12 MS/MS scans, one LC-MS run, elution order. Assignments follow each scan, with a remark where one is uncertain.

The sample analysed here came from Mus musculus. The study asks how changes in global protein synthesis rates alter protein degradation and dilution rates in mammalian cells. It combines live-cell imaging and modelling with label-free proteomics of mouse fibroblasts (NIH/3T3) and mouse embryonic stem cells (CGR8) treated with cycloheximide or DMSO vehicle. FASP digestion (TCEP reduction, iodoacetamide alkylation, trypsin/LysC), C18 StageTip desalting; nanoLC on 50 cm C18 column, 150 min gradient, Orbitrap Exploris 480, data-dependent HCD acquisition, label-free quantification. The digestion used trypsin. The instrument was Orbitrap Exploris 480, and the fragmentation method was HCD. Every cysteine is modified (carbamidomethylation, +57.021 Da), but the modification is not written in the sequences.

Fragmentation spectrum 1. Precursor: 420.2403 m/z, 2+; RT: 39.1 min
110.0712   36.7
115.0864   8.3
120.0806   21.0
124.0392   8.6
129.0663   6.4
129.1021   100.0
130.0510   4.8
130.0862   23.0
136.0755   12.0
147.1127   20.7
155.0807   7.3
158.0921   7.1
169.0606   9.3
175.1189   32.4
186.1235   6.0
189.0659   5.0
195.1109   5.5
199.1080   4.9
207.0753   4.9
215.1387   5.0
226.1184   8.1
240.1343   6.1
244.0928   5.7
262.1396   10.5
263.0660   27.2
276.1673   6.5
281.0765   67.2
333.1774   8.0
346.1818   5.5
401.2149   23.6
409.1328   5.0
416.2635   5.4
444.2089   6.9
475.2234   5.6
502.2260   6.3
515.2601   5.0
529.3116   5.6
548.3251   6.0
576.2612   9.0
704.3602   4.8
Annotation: no ion series assigned
Potential peptides: no confident match

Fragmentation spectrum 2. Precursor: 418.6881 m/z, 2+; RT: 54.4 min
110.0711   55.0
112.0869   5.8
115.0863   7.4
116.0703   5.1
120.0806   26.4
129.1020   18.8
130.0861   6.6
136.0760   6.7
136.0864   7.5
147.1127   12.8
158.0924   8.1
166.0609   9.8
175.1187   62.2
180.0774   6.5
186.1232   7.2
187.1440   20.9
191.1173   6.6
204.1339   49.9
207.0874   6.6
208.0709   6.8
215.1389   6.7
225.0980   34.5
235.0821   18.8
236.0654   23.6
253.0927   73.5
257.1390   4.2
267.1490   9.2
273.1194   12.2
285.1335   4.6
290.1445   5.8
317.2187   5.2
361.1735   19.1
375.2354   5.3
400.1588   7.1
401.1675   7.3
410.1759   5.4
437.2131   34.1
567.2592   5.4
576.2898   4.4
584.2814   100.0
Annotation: no ion series assigned
Potential peptides: no reliable match

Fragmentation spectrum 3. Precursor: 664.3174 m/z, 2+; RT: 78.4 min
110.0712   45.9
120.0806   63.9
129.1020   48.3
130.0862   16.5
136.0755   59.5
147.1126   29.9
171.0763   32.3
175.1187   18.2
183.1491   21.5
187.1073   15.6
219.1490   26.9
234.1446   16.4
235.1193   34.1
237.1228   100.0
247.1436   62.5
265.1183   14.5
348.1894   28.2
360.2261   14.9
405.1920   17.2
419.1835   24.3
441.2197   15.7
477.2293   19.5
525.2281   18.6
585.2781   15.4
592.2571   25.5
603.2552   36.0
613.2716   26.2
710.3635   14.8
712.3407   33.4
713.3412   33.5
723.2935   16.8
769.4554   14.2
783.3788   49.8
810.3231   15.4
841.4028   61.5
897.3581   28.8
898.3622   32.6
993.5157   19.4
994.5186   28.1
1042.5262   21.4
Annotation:
147.11 y1 +K
234.14 y2 +S
348.19 y3 +N
477.23 y4 +E
129.10 y1-H2O
130.09 y1-NH3
120.08 Imm-F
Potential peptides:
  KCSEFKAENSK [likely, 70%]

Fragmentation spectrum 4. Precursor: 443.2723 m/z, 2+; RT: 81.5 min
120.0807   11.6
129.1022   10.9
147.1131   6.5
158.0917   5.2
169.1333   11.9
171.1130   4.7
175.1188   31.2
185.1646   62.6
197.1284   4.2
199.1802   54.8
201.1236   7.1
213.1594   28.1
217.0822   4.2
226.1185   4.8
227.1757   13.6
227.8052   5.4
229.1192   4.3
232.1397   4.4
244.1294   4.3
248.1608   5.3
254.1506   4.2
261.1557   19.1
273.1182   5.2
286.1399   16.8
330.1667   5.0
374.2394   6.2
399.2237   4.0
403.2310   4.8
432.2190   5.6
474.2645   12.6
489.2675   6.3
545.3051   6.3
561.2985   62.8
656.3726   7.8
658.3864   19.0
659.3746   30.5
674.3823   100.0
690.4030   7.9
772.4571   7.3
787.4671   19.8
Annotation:
147.11 y1 +K
261.16 y2 +N
374.24 y3 +I
489.27 y4 +D
659.37 y6 +GI
772.46 y7 +I
227.18 b2 +II
129.10 y1-H2O
244.13 y2-NH3
199.18 a2
286.14 internal-GID
399.22 internal-IGID
Potential peptides:
  IIGIDINK [very likely, 95%]
Monoisotopic mass: 884.5331 Da; Explained intensity: 28%; Bond coverage: 6 of 7
Another precursor seems to contribute: VLLSALDR/2 at m/z 443.77, with y1 175.12, b2 213.16, y3 403.23, y4 474.26, y5 561.30, y6 674.38, y7 787.47

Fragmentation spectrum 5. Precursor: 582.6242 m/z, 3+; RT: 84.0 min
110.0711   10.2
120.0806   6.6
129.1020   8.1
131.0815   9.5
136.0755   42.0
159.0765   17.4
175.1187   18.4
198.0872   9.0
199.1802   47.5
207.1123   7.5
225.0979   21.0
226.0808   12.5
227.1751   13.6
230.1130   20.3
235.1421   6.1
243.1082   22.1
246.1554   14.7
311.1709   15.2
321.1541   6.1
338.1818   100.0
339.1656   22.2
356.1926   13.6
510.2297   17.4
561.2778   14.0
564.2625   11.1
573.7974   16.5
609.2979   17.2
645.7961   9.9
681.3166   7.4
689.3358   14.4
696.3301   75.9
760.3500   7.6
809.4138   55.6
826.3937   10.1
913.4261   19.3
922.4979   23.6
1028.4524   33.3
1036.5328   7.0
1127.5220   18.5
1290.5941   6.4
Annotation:
175.12 y1 +R
246.16 y2 +A
1290.59 y12
645.80 y12^2
681.32 y13^2 +A
129.10 b2^2 +KK
Potential peptides:
  KKGAAWEEPSSGNGTAR [toss-up, 45%]
Another precursor seems to contribute: QNLLSVGDYR/2 at m/z 582.80, with b2 243.11, y2 338.18, b3 356.19, y4 510.23, y5 609.30, y6 696.33, y7 809.41, y8 922.50

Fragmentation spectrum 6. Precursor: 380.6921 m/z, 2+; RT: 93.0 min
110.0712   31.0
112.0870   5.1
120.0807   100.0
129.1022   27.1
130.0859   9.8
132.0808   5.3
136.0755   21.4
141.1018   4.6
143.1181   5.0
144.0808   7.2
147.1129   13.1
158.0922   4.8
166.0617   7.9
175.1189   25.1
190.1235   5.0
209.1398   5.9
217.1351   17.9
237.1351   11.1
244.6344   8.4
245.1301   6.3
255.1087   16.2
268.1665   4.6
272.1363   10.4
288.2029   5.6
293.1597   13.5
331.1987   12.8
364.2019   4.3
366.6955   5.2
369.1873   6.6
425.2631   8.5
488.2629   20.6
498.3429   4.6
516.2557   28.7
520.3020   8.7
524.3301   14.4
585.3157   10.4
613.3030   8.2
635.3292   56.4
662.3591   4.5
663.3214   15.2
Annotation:
175.12 y1 +R
663.32 y6
158.09 y1-NH3
112.09 Imm-R-NH3
Potential peptides:
  PGSWASR [toss-up, 45%]

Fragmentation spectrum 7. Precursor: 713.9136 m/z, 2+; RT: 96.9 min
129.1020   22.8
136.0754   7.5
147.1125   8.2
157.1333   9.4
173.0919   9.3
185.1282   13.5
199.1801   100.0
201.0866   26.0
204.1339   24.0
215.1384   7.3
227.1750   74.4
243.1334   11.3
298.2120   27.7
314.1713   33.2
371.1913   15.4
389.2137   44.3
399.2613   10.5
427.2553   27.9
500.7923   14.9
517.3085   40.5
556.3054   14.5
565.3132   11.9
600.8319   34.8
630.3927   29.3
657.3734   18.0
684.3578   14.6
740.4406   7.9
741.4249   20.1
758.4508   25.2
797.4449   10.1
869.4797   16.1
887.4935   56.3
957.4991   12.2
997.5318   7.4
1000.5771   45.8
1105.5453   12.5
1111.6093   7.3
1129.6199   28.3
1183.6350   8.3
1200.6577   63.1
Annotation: no ion series assigned
Potential peptides: unassigned

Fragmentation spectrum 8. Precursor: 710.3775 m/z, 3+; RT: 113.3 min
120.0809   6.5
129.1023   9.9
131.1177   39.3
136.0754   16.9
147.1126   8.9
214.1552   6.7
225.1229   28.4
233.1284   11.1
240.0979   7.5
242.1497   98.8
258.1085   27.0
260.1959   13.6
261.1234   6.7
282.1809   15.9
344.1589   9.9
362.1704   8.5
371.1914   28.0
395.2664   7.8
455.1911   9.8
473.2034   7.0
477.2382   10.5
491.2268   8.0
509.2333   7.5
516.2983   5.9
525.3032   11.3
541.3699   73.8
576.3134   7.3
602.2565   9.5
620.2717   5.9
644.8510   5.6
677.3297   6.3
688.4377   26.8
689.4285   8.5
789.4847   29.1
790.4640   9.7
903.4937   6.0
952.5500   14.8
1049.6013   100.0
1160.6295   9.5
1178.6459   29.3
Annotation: no ion series assigned
Potential peptides: unknown
A peptide near this m/z would explain some peaks: IQEPYTFPAILK/2 at m/z 710.40, with y1 147.11, b2 242.15, y2 260.20, b3 371.19, y5 541.37, y6 688.44, y7 789.48, y8 952.55, y9 1049.60, y10 1178.65

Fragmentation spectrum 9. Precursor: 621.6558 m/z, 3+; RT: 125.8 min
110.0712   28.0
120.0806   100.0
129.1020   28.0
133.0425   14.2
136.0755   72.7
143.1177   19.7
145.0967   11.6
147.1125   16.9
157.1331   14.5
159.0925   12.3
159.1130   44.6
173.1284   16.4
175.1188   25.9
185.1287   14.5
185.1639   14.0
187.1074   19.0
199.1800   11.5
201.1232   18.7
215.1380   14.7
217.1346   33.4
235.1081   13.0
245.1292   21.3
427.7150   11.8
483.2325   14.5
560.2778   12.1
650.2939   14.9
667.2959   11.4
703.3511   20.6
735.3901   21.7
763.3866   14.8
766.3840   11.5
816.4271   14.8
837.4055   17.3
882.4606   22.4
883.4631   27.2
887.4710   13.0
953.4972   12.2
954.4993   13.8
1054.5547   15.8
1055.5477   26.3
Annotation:
175.12 y1 +R
245.13 y5^2
560.28 y6 +A
120.08 Imm-F
Potential peptides:
  SAQTSLLFAAALEAAGEGR [toss-up, 45%]

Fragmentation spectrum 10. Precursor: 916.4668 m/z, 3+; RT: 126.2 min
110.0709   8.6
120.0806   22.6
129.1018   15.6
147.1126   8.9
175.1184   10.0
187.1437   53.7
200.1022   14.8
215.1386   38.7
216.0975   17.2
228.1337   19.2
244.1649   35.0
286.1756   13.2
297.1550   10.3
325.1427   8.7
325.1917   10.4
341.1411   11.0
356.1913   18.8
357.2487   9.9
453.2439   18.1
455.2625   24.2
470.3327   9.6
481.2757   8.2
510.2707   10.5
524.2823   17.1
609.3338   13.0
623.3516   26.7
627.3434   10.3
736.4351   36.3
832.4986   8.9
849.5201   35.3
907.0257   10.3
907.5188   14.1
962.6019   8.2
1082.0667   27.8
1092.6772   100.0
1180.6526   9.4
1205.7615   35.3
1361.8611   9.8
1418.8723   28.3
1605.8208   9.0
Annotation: no ion series assigned
Potential peptides: no peptide assigned

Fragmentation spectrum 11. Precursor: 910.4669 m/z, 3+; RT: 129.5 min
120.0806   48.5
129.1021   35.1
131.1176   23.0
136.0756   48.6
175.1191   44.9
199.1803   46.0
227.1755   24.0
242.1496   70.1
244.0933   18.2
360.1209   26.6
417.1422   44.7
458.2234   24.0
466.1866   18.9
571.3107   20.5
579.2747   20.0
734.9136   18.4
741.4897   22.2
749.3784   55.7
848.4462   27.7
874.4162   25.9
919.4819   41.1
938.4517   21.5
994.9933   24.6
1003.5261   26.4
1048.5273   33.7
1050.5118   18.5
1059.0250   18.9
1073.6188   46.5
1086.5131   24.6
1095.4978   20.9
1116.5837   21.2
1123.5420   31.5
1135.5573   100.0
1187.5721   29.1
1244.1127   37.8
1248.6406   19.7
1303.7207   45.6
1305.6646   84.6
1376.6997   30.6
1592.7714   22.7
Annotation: no ion series assigned
Potential peptides: no confident match

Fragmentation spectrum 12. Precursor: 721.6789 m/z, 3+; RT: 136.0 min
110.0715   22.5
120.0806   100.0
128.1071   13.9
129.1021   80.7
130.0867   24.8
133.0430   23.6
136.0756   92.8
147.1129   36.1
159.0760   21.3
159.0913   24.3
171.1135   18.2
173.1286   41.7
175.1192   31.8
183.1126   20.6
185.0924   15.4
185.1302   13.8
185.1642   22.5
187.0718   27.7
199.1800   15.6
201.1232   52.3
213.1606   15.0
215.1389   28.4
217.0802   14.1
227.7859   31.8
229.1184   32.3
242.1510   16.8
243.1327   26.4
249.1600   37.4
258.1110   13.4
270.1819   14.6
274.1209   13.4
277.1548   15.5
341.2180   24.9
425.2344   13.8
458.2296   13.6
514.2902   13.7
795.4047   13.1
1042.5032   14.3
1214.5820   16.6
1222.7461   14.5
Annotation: no ion series assigned
Potential peptides: none found